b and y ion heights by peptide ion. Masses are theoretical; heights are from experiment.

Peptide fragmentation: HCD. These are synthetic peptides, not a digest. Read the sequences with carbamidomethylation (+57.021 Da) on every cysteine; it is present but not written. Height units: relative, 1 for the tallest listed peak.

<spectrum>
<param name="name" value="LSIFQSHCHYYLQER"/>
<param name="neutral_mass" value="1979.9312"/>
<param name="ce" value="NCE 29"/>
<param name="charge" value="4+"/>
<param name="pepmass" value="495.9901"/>
<mz_values>175.119 201.123 304.162 432.220 504.749 545.304 556.584 584.764 594.279 623.290 653.293 696.809 708.367 760.839 834.373 871.431 1008.490 1168.520</mz_values>
<intensity_values>0.07 0.30 0.02 0.13 0.02 0.24 0.26 0.09 0.11 0.13 0.18 0.44 0.28 0.21 1.00 0.22 0.10 0.09</intensity_values>
<ion>"y_1" "b_2" "y_2" "y_3" "y_7(2+)" "y_4" "y_12(3+)" "y_8(2+)" "y_13(3+)" "y_14(3+)" "y_9(2+)" "y_10(2+)" "y_5" "y_11(2+)" "y_12(2+)" "y_6" "y_7" "y_8"</ion>
</spectrum>

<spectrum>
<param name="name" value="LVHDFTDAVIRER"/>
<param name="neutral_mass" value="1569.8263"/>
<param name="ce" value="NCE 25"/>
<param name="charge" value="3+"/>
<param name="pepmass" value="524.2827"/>
<mz_values>175.119 213.160 350.219 372.230 480.267 553.801 611.315 612.314 679.844 729.378 828.389</mz_values>
<intensity_values>0.04 0.12 0.12 0.29 0.04 0.21 0.63 0.04 1.00 0.08 0.04</intensity_values>
<ion>"y_1" "b_2" "b_3" "y_6(2+)" "y_8(2+)" "y_9(2+)" "y_10(2+)" "b_5" "y_11(2+)" "y_12(2+)" "b_7"</ion>
</spectrum>

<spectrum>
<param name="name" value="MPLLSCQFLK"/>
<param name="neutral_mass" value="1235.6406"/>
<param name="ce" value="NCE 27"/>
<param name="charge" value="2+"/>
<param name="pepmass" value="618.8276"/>
<mz_values>147.113 229.101 260.197 342.185 407.265 455.269 504.781 535.324 542.301 553.307 695.354 782.387 830.390 895.471 977.458 1008.555 1090.542 1105.607</mz_values>
<intensity_values>0.09 0.09 0.03 0.31 0.03 0.08 0.04 0.02 0.02 1.00 0.09 0.52 0.04 0.48 0.05 0.36 0.03 0.32</intensity_values>
<ion>"y_1" "b_2" "y_2" "b_3" "y_3" "b_4" "y_8(2+)" "y_4" "b_5" "y_9(2+)" "y_5" "y_6" "b_7" "y_7" "b_8" "y_8" "b_9" "y_9"</ion>
</spectrum>